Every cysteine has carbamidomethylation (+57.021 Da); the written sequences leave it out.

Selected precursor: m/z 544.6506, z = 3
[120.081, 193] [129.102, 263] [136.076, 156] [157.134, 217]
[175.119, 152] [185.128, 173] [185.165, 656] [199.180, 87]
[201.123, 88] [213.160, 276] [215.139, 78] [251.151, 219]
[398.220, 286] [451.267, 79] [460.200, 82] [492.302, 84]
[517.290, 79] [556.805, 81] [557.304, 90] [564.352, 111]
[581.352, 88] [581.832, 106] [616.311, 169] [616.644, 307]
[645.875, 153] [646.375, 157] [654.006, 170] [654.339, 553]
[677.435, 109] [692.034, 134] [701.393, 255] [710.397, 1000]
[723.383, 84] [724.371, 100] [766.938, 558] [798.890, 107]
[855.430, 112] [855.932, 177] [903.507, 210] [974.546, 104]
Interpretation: VLEEDLQKLLLYR
Est. probability: 99%
Other contenders: none found
PTMs: none | Formula: C75H126N18O22 | Monoisotopic mass: 1630.9294 Da | Mass error: +0.3 ppm | Matched intensity: 46% | Bond coverage: 8 of 12 | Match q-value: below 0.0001 | Source protein: 8-oxo-dGDP phosphatase NUDT18 (Nudt18, Q3U2V3) | Position in protein: 300-312 | Protein's organism: Mus musculus | Precursor neutral mass: 1630.930 Da | Order not fixed by the main ion series: D5-K8, L11-Y12
Assignments:
mz,ion
136.076,Imm-Y
175.119,y1
185.165,a2
213.160,b2
451.267,y3
564.352,y4
581.352,y9++
645.875,y10++
646.375,y10++ isotope
677.435,y5
701.393,y11-H2O++
710.397,y11++
766.938,y12++

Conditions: Sample: Mus musculus. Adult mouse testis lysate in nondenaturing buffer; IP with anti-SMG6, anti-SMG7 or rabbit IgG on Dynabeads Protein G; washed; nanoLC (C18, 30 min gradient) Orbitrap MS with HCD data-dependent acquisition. The sample: material: chromatoid body from testis; genotype: control (Smg6 floxed, Ngn3-Cre negative); extract: DDX4 immunoprecipitation (chromatoid body isolation). Protease for the digest: trypsin. For these measurements the instrument was LTQ Orbitrap Elite and fragmentation was done by HCD.